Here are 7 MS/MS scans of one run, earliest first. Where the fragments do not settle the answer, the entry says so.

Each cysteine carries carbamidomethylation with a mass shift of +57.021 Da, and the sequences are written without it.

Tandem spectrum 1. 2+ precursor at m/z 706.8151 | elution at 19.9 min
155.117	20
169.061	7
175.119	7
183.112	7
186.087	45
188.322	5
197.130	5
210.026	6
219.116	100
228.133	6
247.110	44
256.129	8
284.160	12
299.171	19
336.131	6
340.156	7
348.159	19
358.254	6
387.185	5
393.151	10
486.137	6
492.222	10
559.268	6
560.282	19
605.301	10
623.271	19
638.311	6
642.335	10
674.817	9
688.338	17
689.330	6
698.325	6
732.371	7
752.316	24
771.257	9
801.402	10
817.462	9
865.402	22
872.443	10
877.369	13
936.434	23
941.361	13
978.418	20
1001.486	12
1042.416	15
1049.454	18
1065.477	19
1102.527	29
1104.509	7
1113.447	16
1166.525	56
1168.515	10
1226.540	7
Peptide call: GQIATGIECCM(ox)R at M+1
Estimated probability: 0.99
Interpreted peaks: 169.061 = b(2)-NH3; 175.119 = y(1); 186.087 = b(2); 299.171 = b(3); 771.257 = y(5); 877.369 = y(7)-CH4SO; 941.361 = y(7); 978.418 = y(8)-CH4SO; 1042.416 = y(8); 1049.454 = y(9)-CH4SO; 1113.447 = y(9); 1226.540 = y(10)

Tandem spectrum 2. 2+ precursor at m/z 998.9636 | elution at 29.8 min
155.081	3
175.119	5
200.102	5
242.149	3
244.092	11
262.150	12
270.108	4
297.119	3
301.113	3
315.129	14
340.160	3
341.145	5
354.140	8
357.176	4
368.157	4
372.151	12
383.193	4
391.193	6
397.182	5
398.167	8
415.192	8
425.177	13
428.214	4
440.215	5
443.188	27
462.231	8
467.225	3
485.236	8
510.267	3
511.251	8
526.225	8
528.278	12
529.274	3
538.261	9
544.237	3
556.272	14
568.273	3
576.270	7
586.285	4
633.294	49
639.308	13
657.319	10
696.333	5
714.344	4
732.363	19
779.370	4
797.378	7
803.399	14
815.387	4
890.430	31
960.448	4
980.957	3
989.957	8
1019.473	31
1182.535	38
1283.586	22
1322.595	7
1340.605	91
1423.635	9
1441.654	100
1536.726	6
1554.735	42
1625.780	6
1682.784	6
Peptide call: unknown

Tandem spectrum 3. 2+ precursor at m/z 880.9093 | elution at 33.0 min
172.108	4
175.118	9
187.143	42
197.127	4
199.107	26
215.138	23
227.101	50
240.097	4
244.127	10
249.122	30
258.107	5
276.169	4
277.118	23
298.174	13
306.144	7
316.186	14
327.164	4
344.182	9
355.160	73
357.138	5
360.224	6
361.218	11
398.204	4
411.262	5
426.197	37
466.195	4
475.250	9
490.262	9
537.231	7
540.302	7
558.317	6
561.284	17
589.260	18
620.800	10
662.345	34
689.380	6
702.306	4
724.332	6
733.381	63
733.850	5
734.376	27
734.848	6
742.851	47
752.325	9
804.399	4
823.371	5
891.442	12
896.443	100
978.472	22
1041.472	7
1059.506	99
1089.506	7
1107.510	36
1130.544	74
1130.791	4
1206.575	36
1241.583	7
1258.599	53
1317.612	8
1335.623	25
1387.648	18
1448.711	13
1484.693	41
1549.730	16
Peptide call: unassigned

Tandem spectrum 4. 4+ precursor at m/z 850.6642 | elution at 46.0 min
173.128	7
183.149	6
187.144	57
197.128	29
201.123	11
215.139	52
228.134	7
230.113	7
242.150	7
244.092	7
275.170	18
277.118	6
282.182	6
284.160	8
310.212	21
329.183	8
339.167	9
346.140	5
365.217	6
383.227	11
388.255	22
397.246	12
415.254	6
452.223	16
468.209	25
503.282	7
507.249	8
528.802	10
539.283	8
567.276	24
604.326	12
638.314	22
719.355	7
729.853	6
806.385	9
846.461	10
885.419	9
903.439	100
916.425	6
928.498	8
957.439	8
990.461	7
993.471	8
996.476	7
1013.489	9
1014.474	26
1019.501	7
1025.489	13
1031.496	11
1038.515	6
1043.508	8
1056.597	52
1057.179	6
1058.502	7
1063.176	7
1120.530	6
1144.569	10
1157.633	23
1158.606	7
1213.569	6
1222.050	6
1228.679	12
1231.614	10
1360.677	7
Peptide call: ITLSVTQSKPETGEVIGVFESIQPSDTDLGAK with an iron(III) ion in place of three protons (+52.911 Da) (unlocalised)
Estimated probability: 0.40
Interpreted peaks: 187.144 = a(2); 197.128 = b(2)-H2O; 201.123 = y(2)-NH3; 215.139 = b(2); 230.113 = int TQ; 242.150 = int IQ; 275.170 = y(3); 277.118 = int FE; 310.212 = b(3)-H2O; 329.183 = int VTQ; 388.255 = y(4); 397.246 = b(4)-H2O; 415.254 = b(4); 452.223 = y(9)++; 503.282 = y(5); 507.249 = y(10)-H2O++; 604.326 = y(6); 719.355 = y(7); 806.385 = y(8); 903.439 = y(9); 1013.489 = y(10)-H2O; 1014.474 = y(10)-NH3; 1031.496 = y(10); 1231.614 = y(12)

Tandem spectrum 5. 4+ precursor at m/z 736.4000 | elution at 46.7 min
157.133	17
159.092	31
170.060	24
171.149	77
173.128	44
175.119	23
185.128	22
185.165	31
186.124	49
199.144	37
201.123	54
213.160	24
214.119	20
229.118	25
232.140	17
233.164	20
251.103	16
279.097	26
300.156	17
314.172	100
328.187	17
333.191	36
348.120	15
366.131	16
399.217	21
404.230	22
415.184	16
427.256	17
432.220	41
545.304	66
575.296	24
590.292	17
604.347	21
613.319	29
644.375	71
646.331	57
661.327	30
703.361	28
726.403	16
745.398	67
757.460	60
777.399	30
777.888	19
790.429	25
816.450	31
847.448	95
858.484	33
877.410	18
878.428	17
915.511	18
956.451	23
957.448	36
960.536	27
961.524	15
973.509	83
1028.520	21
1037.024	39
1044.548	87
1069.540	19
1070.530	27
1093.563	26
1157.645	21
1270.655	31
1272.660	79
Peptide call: ITIKPQTDRW(ox)VFPDTNSGIIVLAEGR
Estimated probability: 0.25
Interpreted peaks: 159.092 = W immonium; 175.119 = y(1); 232.140 = y(2); 314.172 = int LAE; 427.256 = y(8)-NH3++; 432.220 = y(4); 545.304 = y(5); 644.375 = y(6); 757.460 = y(7); 1028.520 = b(18)-NH3++; 1037.024 = b(18)++; 1093.563 = b(19)++

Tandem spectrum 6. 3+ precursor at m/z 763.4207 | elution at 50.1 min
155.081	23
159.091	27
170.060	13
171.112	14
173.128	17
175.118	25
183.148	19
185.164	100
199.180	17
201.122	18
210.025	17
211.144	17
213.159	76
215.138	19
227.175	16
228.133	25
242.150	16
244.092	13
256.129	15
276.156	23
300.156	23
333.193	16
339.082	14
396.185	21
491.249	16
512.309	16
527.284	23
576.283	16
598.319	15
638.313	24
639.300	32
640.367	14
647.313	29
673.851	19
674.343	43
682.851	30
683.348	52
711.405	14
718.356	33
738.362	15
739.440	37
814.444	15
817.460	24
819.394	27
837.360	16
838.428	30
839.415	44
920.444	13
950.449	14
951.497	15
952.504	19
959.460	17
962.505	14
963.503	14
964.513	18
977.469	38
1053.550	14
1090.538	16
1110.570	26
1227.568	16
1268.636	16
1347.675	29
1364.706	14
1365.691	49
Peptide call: LVIADVAGLAPGTGTLTVFTN(deam)EK
Estimated probability: 0.55
Interpreted peaks: 155.081 = int PG; 171.112 = int VA; 173.128 = int TV-CO; 185.164 = a(2); 201.122 = int TV; 213.159 = b(2); 215.138 = int TL; 228.133 = int VAG; 242.150 = int AGL; 256.129 = int PGT; 276.156 = y(2); 300.156 = int IAD; 512.309 = b(5); 527.284 = y(9)++; 639.300 = y(5); 674.343 = y(13)-H2O++; 683.348 = y(13)++; 738.362 = y(6); 739.440 = b(8); 839.415 = y(7); 952.504 = y(8); 1053.550 = y(9); 1110.570 = y(10); 1268.636 = y(12); 1347.675 = y(13)-H2O; 1365.691 = y(13)

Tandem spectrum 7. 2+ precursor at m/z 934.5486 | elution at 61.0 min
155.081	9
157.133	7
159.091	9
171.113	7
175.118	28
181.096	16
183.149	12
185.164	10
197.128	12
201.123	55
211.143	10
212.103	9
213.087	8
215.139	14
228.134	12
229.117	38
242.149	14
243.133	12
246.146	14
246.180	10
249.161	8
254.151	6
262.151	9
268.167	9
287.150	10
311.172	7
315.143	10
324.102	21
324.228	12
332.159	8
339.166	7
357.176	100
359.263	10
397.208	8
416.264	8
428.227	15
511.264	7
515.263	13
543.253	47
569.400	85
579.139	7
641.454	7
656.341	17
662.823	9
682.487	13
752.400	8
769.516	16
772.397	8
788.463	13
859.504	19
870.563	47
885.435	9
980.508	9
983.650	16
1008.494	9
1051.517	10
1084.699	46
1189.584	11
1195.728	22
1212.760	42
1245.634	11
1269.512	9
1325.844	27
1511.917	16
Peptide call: unidentified

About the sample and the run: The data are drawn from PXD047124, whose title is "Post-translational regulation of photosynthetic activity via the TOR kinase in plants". The sample originates from Nicotiana benthamiana. Agroinfiltrated leaves; biotin-labelled proteins enriched on streptavidin beads, or GFP-fusions immunoprecipitated with anti-GFP nanobody beads; on-bead or S-trap trypsin digestion; C18 nanoLC, Q Exactive Plus positive mode, top-10 DDA. Sample conditions: material: leaf; treatment: biotin labelling; time: 30 min; extract: streptavidin enrichment of biotinylated proteins. Digested with trypsin. How were the ions fragmented? By HCD.